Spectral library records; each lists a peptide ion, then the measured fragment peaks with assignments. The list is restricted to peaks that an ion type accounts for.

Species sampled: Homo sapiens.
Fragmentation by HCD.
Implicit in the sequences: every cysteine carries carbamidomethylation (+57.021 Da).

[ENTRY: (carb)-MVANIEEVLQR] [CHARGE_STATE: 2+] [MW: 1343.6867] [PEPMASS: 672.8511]
m/z | 相対強度 | 帰属
1170.65 | 0.22 | y10
1153.62 | 0.07 | y10-NH3
1071.58 | 0.74 | y9
1054.55 | 0.21 | y9-NH3
1000.54 | 0.69 | y8
983.52 | 0.12 | y8-NH3
886.50 | 0.32 | y7
773.41 | 0.83 | y6
756.40 | 0.02 | y6-NH3
755.41 | 0.11 | y6-H2O
644.37 | 0.32 | y5
572.29 | 0.06 | b5
515.33 | 0.20 | y4
486.22 | 0.04 | int(NIEE)
459.20 | 0.09 | b4
428.21 | 0.03 | int(ANIE)
416.26 | 0.21 | y3
399.24 | 0.05 | y3-NH3
358.16 | 0.04 | int(EEV)
345.16 | 0.25 | b3
303.18 | 0.13 | y2
299.17 | 0.06 | int(ANI)
286.15 | 0.08 | y2-NH3
285.16 | 0.18 | int(VAN)
274.12 | 0.69 | b2
259.09 | 0.02 | int(EE)
246.13 | 0.05 | a2
243.13 | 0.04 | int(IE)
242.15 | 0.03 | int(LQ)
228.13 | 0.04 | int(NI)
200.14 | 0.06 | int(NI-CO)
186.09 | 0.08 | int(AN)
175.12 | 0.27 | y1
175.05 | 1.00 | b1
171.11 | 0.06 | int(VA)
158.09 | 0.03 | y1-NH3
147.06 | 0.37 | a1
//
Probability correct: 0.99

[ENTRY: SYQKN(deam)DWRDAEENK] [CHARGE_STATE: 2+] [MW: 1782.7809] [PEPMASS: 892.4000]
m/z | 相対強度 | 帰属
1523.62 | 0.26 | b12
1405.64 | 0.22 | y11
1394.61 | 0.10 | b11
1277.56 | 0.35 | y10
1194.51 | 0.27 | b9
1162.51 | 0.24 | y9
1145.48 | 0.11 | y9-NH3
1047.48 | 0.53 | y8
883.89 | 1.00 | precursor-NH3²⁺
883.39 | 0.58 | precursor-H2O²⁺
819.35 | 0.09 | b13²⁺
767.35 | 0.25 | y12²⁺
762.33 | 0.09 | b12²⁺
737.31 | 0.38 | b6
703.32 | 0.21 | y11²⁺
622.28 | 0.08 | b5
590.28 | 0.27 | y5
390.20 | 0.08 | y3
372.19 | 0.21 | y3-H2O
261.16 | 0.51 | y2
251.10 | 0.27 | b2
244.13 | 0.10 | y2-NH3
223.11 | 0.77 | a2
147.11 | 0.31 | y1
136.08 | 0.11 | imm Y
130.09 | 0.17 | y1-NH3
129.10 | 0.66 | y1-H2O
101.07 | 0.33 | imm Q
//
Probability correct: 0.99